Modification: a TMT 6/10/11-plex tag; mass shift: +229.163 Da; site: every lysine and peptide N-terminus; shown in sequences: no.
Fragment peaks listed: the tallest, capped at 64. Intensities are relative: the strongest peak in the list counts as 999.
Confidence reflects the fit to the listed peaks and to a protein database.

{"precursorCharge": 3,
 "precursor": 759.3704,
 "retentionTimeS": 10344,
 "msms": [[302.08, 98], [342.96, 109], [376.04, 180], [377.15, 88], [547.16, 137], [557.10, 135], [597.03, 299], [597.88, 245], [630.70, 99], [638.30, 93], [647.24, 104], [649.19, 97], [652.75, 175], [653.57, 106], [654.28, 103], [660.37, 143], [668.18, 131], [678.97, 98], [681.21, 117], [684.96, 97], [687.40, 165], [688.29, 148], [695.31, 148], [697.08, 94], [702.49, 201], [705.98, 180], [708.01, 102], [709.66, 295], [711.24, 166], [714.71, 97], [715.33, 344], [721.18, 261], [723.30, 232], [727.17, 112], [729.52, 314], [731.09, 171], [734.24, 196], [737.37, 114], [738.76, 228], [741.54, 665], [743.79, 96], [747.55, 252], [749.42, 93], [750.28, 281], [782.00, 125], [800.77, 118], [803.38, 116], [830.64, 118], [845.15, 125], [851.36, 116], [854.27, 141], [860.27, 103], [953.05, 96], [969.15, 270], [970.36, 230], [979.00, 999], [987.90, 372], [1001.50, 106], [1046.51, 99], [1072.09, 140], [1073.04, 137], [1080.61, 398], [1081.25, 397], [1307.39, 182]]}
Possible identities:
#1 IGPGSGFSNFNPNSNPSAWP 85%
PTMs: only the fixed ones
Molecular formula: C100[13C]4H147N26[15N]O31
Calculated monoisotopic mass: 2275.0861 Da
Bond coverage: 5 of 19
Source protein: Trinucleotide repeat-containing gene 6B protein (TNRC6B, Q9UPQ9)
Explained peaks: 302.08 is y2 +WP, 557.10 is y5 +PSA, 1046.51 is b9, 803.38 is b14(2+), 987.90 is b18(2+), 1081.25 is b19(2+) +W, 979.00 is b18-H2O(2+), 654.28 is b11(2+) or y6-NH3

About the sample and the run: The sample derives from Homo sapiens. Protein cleavage by trypsin. Instrument = Orbitrap Fusion Lumos; fragmentation = CID. MS2 resolution: low (0.5 m/z tolerance).